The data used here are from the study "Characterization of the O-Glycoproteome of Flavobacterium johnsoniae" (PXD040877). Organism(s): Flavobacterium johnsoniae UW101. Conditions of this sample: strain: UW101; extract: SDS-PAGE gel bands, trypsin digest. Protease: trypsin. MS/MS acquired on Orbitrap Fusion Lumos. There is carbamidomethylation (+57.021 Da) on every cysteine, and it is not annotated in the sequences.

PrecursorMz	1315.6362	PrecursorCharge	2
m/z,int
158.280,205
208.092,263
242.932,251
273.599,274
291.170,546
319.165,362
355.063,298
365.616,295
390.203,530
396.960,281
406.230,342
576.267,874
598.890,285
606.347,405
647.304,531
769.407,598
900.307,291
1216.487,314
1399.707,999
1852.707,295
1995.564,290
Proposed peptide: (+42.01)-IYAADAINNQDPGEAYIYSLTGTK
Match confidence: 0.40
Competing matches: other, 0.60
Interpreted peaks:
y4	406.230
y6 +SL	606.347
y7 +Y	769.407
y13	1399.707
b2 +(+42.01)-IY	319.165
b3 +A	390.203
b5 +AD	576.267
b6 +A	647.304
a2	291.170